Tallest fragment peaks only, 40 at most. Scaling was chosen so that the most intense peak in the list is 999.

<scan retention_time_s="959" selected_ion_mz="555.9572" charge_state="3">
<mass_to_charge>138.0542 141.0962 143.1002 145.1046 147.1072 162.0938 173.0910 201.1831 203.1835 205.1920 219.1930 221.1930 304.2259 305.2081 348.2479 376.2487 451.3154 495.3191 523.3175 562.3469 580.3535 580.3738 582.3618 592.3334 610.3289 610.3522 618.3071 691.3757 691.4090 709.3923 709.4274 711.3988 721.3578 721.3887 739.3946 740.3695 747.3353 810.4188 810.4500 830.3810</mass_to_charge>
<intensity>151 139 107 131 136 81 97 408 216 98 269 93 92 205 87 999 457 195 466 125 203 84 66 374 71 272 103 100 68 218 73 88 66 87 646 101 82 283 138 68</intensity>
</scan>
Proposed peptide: (itraq8)-AFSEAM(ox)EEK(itraq8)
Confidence in the match: very strong, 99%
Alternative assignments: none in contention
Calculated monoisotopic mass: 1664.8541 Da
Matched intensity: 62%
Bonds covered: 8 of 8
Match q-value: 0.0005
Organism: Thermococcus eurythermalis
Neutral mass: 1664.850 Da
Order not fixed by the main ion series: none
Peak labels: b_1 376.2487, b_4 739.3946, b_2 523.3175, y_1 451.3154, b_3-18 592.3334, b_5 810.4188, b_3 610.3522, y_3 709.3923, intact tag 305.2081, y_2 580.3535, a_2 495.3191, y_2-18 562.3469, a_4 711.3988, a_1 348.2479, b_4-18 721.3887, y_3-18 691.4090, a_3 582.3618

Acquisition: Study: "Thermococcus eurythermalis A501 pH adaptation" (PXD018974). The sample was prepared from Thermococcus eurythermalis. The proteome of the piezophilic hyperthermophilic archaeon Thermococcus eurythermalis A501 was profiled to study cross-stress adaptation. This dataset covers pH adaptation: cells grown at low pH (pH 4) or high pH (pH 9), compared with optimal conditions (85°C, pH 7, 2.3% NaCl), with four replicate cultures per condition quantified by 8-plex iTRAQ. Sample details: strain: A501; material: cells; medium: Thermococcales rich medium; time: mid-exponential phase; mixed conditions: pH 4, pH 7 (control), pH 9; genome: CP008887-CP008888. Protease for the digest: trypsin. Measured on TripleTOF 5600.